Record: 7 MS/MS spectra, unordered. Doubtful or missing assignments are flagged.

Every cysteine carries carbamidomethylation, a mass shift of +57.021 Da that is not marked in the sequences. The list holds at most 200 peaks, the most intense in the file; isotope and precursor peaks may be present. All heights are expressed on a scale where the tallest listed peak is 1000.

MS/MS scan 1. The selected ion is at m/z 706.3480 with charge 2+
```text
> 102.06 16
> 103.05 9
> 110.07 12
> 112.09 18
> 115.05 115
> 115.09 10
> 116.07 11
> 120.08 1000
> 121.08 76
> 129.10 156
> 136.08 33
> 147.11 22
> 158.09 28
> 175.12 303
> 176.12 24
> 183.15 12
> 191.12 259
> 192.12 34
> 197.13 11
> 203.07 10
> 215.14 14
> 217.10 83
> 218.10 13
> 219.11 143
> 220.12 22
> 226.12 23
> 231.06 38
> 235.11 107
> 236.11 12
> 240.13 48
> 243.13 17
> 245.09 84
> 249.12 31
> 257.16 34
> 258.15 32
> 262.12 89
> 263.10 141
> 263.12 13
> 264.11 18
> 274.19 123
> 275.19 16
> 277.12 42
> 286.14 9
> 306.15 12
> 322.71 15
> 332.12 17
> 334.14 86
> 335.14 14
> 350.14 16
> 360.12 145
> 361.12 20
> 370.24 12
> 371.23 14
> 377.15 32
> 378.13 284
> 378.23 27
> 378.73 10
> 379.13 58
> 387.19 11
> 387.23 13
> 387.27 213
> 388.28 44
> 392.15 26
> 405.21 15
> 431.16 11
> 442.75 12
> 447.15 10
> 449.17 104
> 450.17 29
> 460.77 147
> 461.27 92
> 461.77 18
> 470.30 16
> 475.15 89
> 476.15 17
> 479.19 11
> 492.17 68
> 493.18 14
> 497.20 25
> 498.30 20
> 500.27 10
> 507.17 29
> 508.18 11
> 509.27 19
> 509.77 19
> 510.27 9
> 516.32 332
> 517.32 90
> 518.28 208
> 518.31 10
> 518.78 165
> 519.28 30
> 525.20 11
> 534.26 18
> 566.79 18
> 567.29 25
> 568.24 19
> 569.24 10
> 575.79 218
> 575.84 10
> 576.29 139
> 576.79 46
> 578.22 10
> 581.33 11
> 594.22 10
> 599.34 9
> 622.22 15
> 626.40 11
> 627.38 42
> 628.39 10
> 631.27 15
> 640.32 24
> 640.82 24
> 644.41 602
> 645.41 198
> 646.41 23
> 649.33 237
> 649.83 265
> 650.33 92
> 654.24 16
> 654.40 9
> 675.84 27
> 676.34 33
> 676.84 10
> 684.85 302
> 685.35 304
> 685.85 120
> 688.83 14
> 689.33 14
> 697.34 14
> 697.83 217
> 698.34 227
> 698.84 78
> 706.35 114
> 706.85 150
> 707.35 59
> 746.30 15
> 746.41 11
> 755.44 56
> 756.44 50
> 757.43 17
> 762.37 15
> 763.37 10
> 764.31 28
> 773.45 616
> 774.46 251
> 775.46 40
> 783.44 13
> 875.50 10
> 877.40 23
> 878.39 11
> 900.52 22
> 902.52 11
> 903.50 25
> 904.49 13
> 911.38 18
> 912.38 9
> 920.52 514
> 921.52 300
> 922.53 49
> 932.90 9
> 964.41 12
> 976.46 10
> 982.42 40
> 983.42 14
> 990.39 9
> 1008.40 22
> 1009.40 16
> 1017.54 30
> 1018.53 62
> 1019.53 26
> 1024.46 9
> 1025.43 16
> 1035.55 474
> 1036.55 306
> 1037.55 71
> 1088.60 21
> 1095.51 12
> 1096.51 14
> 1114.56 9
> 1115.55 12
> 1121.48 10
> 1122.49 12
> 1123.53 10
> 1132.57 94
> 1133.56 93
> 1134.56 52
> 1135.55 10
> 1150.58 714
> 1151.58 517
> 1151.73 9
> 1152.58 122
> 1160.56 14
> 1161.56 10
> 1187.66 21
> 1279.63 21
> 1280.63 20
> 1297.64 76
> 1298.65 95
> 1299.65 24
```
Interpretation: [Acetyl]-AFDDFEKEIVR via the M+1 peak [0.99]
Theoretical neutral mass: 1409.6827 Da
Marked peaks: 102.06 = E immonium, 112.09 = R-NH3 immonium, 120.08 = F immonium, 121.08 = F immonium iso1, 158.09 = y1-NH3, 175.12 = y1, 176.12 = y1 iso1, 203.07 = int DD-CO, 215.14 = int EI-CO, 231.06 = int DD, 235.11 = int FD-CO, 236.11 = int FD-CO iso1, 240.13 = int EK-H2O, 243.13 = int EI, 249.12 = int FE-CO, 257.16 = y2-NH3, 258.15 = int EK, 263.10 = int FD, 264.11 = int FD iso1, 274.19 = y2, 275.19 = y2 iso1, 277.12 = int FE, 322.71 = y5++, 370.24 = y3-NH3, 371.23 = int KEI, 378.13 = int FDD, 378.23 = y6-H2O++, 378.73 = y6-H2O++ iso1, 379.13 = int FDD iso1, 387.19 = int EKE, 387.23 = y6++, 387.27 = y3, 388.28 = y3 iso1, 392.15 = int DFE, 405.21 = int FEK, 460.77 = y7++, 461.27 = y7++ iso1, 461.77 = y7++ iso2, 470.30 = int KEIV, 498.30 = y4-H2O, 500.27 = int EKEI, 507.17 = int DDFE, 508.18 = int DDFE iso1, 509.27 = y8-H2O++, 509.77 = y8-H2O++ iso1, 510.27 = y8-H2O++ iso2, 516.32 = y4, 517.32 = y4 iso1, 518.28 = y8++, 518.31 = y4 iso2, 518.78 = y8++ iso1, 519.28 = y8++ iso2, 525.20 = int FDDF, 534.26 = int FEKE, 566.79 = y9-H2O++, 567.29 = y9-H2O++ iso1, 575.79 = y9++, 576.29 = y9++ iso1, 576.79 = y9++ iso2, 626.40 = y5-H2O, 627.38 = y5-NH3, 628.39 = y5-NH3 iso1, 640.32 = y10-H2O++, 640.82 = y10-H2O++ iso1, 644.41 = y5, 645.41 = y5 iso1, 646.41 = y5 iso2, 649.33 = y10++, 649.83 = y10++ iso1, 650.33 = y10++ iso2, 697.34 = parent-NH3++, 697.83 = parent-NH3++ iso1, 698.34 = parent-NH3++ iso2, 698.84 = parent-NH3++ iso3, 755.44 = y6-H2O, 756.44 = y6-H2O iso1, 757.43 = y6-H2O iso2, 773.45 = y6, 774.46 = y6 iso1, 775.46 = y6 iso2, 903.50 = y7-NH3, 904.49 = y7-NH3 iso1, 920.52 = y7, 921.52 = y7 iso1, 922.53 = y7 iso2, 1017.54 = y8-H2O, 1018.53 = y8-NH3, 1019.53 = y8-NH3 iso1, 1035.55 = y8, 1036.55 = y8 iso1, 1037.55 = y8 iso2, 1132.57 = y9-H2O, 1133.56 = y9-H2O iso1, 1134.56 = y9-H2O iso2, 1135.55 = y9-H2O iso3, 1150.58 = y9, 1151.58 = y9 iso1, 1152.58 = y9 iso2, 1279.63 = y10-H2O, 1280.63 = y10-H2O iso1, 1297.64 = y10, 1298.65 = y10 iso1, 1299.65 = y10 iso2

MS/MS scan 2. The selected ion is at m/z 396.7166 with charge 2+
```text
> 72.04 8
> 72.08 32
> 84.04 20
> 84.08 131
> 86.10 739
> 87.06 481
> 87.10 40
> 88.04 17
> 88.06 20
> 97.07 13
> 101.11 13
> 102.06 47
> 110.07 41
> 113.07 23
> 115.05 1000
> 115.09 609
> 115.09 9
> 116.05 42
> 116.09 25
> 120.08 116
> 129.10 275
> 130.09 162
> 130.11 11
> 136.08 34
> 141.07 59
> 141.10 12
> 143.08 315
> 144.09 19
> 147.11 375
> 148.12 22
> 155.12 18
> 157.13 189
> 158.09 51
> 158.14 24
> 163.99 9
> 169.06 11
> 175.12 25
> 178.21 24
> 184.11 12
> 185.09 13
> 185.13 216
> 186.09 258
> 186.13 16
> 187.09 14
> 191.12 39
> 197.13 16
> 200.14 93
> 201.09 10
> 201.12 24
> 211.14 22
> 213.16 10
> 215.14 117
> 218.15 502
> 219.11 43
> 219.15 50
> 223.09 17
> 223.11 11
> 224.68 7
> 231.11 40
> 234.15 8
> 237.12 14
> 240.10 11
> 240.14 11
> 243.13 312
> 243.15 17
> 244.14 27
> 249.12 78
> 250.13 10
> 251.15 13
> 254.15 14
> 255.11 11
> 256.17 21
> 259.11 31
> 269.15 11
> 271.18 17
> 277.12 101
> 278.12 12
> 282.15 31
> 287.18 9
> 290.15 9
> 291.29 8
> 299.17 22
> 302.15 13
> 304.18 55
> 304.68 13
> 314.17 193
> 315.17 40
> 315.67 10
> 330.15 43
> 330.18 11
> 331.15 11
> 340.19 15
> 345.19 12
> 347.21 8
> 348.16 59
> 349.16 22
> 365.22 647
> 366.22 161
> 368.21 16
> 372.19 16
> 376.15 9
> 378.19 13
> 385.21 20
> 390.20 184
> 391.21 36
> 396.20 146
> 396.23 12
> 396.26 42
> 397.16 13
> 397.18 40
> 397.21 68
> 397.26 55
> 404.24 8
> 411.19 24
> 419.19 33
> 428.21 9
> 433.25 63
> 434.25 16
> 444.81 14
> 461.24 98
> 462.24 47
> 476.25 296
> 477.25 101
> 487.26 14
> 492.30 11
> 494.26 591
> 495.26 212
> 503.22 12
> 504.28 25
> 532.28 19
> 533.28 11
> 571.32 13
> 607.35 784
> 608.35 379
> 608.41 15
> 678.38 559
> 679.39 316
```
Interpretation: [Acetyl]-AALEFAK via the M+1 peak [0.90]
Theoretical neutral mass: 790.4225 Da
Marked peaks: 84.04 = E-H2O immonium, 84.08 = K-NH3 immonium, 86.10 = L/I immonium, 87.10 = L/I immonium iso1, 101.11 = K immonium, 102.06 = E immonium, 120.08 = F immonium, 129.10 = y1-H2O, 130.09 = y1-NH3, 130.11 = y1-H2O iso1, 147.11 = y1, 148.12 = y1 iso1, 157.13 = int AL-CO, 158.14 = int AL-CO iso1, 185.09 = b2, 185.13 = int AL, 186.13 = int AL iso1, 191.12 = int FA-CO, 200.14 = y2-H2O, 201.12 = y2-NH3, 215.14 = int LE-CO, 218.15 = y2, 219.11 = int FA, 219.15 = y2 iso1, 243.13 = int LE, 244.14 = int LE iso1, 249.12 = int EF-CO, 250.13 = int EF-CO iso1, 259.11 = int EF-H2O, 277.12 = int EF, 278.12 = int EF iso1, 304.18 = y5++, 304.68 = y5++ iso1, 314.17 = int ALE, 315.17 = int ALE iso1, 330.15 = int EFA-H2O, 331.15 = int EFA-H2O iso1, 347.21 = y3-H2O, 348.16 = int EFA, 349.16 = int EFA iso1, 365.22 = y3, 366.22 = y3 iso1, 372.19 = int LEF-H2O, 390.20 = int LEF, 391.21 = int LEF iso1, 461.24 = int ALEF, 462.24 = int ALEF iso1, 476.25 = y4-H2O, 477.25 = y4-H2O iso1, 494.26 = y4, 495.26 = y4 iso1, 607.35 = y5, 608.35 = y5 iso1, 678.38 = y6, 679.39 = y6 iso1

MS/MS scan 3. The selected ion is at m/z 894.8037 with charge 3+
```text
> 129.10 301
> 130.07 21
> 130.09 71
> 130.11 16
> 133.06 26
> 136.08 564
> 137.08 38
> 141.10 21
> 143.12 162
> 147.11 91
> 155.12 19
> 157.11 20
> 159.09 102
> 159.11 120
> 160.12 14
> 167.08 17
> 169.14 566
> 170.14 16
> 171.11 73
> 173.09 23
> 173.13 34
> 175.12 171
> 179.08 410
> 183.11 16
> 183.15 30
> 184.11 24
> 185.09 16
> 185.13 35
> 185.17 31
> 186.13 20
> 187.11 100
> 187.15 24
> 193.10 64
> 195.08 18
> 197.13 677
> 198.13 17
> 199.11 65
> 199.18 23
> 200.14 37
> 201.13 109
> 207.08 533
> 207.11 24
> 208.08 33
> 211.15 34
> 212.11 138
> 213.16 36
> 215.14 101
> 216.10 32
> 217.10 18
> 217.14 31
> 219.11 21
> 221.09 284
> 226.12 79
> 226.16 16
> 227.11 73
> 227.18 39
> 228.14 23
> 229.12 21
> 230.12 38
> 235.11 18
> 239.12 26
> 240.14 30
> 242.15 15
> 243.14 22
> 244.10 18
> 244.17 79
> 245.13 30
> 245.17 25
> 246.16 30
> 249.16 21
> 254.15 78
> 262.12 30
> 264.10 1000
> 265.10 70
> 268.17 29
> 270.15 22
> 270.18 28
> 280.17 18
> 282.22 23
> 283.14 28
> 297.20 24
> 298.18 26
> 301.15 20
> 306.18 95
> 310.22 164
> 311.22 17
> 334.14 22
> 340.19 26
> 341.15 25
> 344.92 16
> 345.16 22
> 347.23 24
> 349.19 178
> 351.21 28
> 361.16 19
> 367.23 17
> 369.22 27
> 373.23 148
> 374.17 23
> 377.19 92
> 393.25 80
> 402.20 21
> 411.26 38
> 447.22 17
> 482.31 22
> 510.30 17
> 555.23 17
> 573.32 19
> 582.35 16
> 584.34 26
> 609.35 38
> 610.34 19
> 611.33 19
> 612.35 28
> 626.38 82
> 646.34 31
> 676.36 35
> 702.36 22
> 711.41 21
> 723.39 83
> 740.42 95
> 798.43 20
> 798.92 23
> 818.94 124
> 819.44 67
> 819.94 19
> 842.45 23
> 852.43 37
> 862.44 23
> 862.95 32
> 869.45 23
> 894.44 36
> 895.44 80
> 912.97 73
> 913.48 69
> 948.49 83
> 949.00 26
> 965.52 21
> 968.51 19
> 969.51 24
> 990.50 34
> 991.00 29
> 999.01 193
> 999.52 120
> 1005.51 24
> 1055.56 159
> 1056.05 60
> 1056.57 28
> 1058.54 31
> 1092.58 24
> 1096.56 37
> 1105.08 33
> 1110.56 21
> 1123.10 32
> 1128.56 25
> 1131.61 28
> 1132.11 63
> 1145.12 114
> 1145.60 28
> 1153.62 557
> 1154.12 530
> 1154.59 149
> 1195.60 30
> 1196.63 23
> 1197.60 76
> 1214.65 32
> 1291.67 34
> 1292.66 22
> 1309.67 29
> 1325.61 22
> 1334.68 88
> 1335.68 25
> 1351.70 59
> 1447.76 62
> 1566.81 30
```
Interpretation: [Acetyl]-YGIPVITATQMLHTMIENPRPTR via the M+1 peak [0.99]
Theoretical neutral mass: 2680.3829 Da
Marked peaks: 136.08 = Y immonium, 137.08 = Y immonium iso1, 157.11 = y1-H2O, 175.12 = y1, 235.11 = a2, 268.17 = int GIP, 283.14 = int ATQ-H2O, 301.15 = int ATQ, 310.22 = int IPV, 311.22 = int IPV iso1, 341.15 = int ENP, 361.16 = int TQM, 367.23 = int GIPV, 373.23 = y3, 374.17 = int MIE, 402.20 = int TATQ, 411.26 = int PVIT, 482.31 = int PVITA, 609.35 = y5-NH3, 626.38 = y5, 676.36 = y11++, 723.39 = y6-NH3, 740.42 = y6, 798.43 = y13++, 798.92 = y13++ iso1, 852.43 = y7-NH3, 862.44 = y14++, 862.95 = y14++ iso1, 869.45 = y7, 912.97 = y15++, 913.48 = y15++ iso1, 948.49 = y16++, 949.00 = y16++ iso1, 965.52 = y8-NH3, 990.50 = y17-NH3++, 991.00 = y17-NH3++ iso1, 999.01 = y17++, 999.52 = y17++ iso1, 1055.56 = y18++, 1056.05 = y18++ iso1, 1056.57 = y18++ iso2, 1096.56 = y9-NH3, 1105.08 = y19++, 1145.12 = y20-NH3++, 1145.60 = y20-NH3++ iso1, 1153.62 = y20++, 1154.12 = y20++ iso1, 1196.63 = y10-H2O, 1197.60 = y10-NH3, 1214.65 = y10, 1334.68 = y11-NH3, 1335.68 = y11-NH3 iso1, 1351.70 = y11, 1447.76 = y12-NH3

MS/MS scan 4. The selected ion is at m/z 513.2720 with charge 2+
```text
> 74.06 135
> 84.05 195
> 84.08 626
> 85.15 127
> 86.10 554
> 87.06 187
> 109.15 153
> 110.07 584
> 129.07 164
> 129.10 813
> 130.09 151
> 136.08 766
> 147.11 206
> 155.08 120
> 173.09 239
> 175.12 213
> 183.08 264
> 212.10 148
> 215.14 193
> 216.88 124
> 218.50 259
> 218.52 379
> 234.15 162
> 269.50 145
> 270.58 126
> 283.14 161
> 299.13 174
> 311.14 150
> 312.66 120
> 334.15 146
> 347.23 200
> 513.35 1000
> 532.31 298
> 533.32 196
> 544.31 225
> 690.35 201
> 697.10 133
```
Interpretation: not identified

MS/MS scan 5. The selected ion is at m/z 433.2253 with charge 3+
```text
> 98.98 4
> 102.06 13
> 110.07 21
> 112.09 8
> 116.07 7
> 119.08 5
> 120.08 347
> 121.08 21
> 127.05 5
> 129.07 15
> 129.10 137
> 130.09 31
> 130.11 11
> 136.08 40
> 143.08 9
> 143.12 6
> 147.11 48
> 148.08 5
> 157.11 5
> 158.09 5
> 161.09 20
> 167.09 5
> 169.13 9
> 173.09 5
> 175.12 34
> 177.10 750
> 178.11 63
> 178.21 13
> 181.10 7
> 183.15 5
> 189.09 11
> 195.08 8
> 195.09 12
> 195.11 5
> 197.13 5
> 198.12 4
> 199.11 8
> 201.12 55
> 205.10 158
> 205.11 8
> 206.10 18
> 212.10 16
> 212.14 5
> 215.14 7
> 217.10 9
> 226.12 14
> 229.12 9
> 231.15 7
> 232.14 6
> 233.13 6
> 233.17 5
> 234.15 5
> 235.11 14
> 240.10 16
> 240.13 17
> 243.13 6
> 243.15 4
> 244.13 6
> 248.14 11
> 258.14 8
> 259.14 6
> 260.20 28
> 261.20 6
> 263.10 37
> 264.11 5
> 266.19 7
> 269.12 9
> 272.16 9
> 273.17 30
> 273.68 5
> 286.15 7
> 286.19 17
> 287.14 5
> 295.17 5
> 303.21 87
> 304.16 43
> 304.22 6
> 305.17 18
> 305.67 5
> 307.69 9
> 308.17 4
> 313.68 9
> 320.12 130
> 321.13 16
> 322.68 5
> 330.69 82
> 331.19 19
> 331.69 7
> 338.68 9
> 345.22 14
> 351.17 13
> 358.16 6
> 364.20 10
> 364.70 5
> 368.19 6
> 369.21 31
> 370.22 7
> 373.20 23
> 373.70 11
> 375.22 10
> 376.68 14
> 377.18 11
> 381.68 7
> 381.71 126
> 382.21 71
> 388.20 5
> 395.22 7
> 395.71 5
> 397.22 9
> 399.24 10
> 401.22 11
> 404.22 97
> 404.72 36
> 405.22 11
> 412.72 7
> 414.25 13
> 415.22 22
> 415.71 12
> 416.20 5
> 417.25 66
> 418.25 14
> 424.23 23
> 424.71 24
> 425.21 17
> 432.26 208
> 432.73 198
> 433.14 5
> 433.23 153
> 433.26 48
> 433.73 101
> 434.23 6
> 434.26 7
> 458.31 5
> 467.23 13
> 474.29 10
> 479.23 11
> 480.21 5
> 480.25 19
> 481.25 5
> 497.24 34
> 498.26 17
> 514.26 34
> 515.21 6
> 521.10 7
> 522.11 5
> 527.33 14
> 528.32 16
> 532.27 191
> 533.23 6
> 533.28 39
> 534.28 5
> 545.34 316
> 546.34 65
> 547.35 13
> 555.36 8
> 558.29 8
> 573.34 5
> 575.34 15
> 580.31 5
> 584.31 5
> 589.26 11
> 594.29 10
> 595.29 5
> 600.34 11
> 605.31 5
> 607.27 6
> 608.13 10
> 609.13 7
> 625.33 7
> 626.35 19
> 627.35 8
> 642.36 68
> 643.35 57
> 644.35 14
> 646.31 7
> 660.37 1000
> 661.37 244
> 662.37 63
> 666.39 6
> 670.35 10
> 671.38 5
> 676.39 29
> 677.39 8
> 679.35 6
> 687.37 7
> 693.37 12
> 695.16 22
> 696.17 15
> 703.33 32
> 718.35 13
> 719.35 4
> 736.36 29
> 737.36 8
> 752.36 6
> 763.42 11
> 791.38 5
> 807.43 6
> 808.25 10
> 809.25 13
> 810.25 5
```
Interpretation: HDRIDN[Deamidated]IERK via the M+1 peak [0.90]
Theoretical neutral mass: 1295.6582 Da
Marked peaks: 102.06 = E immonium, 110.07 = H immonium, 112.09 = R-NH3 immonium, 127.05 = b2++, 129.10 = y1-H2O, 130.09 = y1-NH3, 130.11 = y1-H2O iso1, 147.11 = y1, 201.12 = int ID-CO, 215.14 = int IE-CO, 229.12 = int ID, 243.13 = int IE, 273.17 = y4++, 273.68 = y4++ iso1, 286.15 = int ER, 286.19 = y2-NH3, 303.21 = y2, 304.22 = y2 iso1, 330.69 = y5++, 331.19 = y5++ iso1, 331.69 = y5++ iso2, 358.16 = int N[Deamidated]IE, 388.20 = y6++, 399.24 = int IER, 414.25 = y3-H2O, 514.26 = int N[Deamidated]IER, 527.33 = y4-H2O, 528.32 = y4-NH3, 545.34 = y4, 546.34 = y4 iso1, 547.35 = y4 iso2, 580.31 = y9++, 642.36 = y5-H2O, 643.35 = y5-NH3, 644.35 = y5-NH3 iso1, 660.37 = y5, 661.37 = y5 iso1, 662.37 = y5 iso2

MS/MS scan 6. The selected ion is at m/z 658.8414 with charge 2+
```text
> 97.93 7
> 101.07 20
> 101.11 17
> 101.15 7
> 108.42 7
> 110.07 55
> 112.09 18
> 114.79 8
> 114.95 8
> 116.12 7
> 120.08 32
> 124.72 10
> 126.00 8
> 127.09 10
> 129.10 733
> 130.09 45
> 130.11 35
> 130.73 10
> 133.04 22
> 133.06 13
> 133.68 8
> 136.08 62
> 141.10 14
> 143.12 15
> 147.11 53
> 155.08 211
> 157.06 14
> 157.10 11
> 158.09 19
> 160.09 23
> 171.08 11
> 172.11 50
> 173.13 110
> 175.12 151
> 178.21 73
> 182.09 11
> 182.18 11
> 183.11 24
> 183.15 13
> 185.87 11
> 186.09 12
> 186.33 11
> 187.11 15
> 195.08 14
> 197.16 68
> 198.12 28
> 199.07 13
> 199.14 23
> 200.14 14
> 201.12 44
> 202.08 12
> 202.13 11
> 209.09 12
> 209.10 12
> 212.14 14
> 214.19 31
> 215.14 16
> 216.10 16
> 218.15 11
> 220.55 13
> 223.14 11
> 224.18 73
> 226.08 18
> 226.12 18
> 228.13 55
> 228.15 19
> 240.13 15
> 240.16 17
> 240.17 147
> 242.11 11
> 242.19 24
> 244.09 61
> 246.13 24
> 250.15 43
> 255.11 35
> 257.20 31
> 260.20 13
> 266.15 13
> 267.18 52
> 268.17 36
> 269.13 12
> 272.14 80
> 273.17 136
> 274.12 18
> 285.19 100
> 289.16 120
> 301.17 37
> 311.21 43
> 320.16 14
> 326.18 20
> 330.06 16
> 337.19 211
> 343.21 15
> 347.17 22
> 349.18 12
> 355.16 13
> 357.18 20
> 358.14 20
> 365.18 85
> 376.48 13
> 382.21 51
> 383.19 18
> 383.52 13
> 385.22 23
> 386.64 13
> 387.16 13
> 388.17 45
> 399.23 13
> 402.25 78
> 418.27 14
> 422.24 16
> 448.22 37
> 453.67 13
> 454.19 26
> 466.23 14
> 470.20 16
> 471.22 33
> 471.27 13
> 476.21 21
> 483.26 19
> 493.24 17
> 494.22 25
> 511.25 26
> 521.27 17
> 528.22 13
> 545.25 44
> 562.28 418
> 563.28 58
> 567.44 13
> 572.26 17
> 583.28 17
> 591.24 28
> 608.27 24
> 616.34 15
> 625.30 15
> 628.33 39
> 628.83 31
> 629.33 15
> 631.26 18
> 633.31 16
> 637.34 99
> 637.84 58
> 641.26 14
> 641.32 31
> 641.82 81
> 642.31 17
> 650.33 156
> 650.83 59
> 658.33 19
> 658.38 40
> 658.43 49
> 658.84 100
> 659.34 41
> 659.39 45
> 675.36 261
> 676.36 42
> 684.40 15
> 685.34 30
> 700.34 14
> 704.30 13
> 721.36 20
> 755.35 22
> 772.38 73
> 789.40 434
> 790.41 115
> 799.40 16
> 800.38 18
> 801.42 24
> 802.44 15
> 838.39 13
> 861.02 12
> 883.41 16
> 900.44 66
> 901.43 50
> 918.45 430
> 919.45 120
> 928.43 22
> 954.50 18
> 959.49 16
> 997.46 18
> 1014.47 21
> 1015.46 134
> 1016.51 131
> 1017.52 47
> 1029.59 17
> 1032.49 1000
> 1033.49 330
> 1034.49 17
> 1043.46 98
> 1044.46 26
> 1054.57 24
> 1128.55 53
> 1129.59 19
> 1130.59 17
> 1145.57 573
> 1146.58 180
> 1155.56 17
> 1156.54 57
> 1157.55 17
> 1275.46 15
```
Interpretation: unidentified

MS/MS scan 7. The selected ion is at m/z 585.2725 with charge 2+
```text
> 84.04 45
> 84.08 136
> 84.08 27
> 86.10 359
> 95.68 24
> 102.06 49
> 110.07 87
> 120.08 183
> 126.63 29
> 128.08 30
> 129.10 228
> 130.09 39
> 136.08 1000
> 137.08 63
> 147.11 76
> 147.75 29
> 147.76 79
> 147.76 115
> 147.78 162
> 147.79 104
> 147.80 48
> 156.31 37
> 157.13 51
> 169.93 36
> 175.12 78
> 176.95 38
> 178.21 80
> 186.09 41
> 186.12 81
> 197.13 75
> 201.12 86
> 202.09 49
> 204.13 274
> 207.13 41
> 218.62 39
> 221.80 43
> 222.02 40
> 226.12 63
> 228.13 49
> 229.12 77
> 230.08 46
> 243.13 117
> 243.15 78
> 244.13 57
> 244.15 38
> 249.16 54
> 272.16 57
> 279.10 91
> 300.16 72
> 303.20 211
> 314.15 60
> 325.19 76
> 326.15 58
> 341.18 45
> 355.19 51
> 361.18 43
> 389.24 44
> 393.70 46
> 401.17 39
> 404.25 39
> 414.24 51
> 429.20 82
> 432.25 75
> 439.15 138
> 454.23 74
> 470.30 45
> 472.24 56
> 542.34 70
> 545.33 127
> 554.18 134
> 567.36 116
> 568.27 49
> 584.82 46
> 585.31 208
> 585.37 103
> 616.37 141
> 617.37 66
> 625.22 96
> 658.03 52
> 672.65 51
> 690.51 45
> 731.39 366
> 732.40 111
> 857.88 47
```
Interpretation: TT[Phospho]VGN[Deamidated]IAN[Deamidated]IGK [0.70] / T[Phospho]TVGN[Deamidated]IAN[Deamidated]IGK [0.15]
Marked peaks under the best match: 84.08 = K-NH3 immonium, 86.10 = L/I immonium, 129.10 = y1-H2O, 130.09 = y1-NH3, 147.11 = y1, 186.12 = y2-H2O, 204.13 = y2, 300.16 = int N[Deamidated]IA, 341.18 = b4-H3PO4, 414.24 = y4-H2O, 432.25 = y4, 616.37 = y6, 617.37 = y6 iso1, 731.39 = y7, 732.40 = y7 iso1

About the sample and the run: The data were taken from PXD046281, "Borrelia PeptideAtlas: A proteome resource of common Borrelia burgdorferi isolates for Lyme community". The origin of the sample is Borreliella burgdorferi. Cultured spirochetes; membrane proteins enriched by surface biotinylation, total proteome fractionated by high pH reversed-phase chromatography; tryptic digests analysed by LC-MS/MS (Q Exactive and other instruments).